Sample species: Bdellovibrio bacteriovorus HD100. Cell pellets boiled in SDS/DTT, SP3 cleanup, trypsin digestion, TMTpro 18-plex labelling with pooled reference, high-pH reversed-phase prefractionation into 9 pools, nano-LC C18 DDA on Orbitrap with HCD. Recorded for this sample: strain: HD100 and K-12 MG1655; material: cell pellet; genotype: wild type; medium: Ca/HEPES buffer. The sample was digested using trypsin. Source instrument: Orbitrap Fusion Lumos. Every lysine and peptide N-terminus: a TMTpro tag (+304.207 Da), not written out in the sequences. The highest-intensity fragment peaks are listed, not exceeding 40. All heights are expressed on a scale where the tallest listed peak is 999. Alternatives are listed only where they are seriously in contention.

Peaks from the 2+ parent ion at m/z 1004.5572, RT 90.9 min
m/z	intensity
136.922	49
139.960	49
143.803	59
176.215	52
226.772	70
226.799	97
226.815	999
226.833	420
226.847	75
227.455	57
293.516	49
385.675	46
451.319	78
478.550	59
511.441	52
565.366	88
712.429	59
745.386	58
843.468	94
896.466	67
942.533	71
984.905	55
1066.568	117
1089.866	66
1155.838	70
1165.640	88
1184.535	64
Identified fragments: 451.32 = y1 +K | 712.43 = y4 +FGG | 843.47 = y5 +M | 942.53 = y6 +V | 565.37 = b2 +FI | 896.47 = b5 +SDE | 1066.57 = b7 +VA | 1165.64 = b8 +V
Interpretation: FISDEVAVMFGGK (very high, 99%)
Modified residues: only the fixed ones
Matched intensity: 21%
Bond coverage: 6 of 12
Taxon: Bdellovibrio bacteriovorus
Neutral mass: 2007.100 Da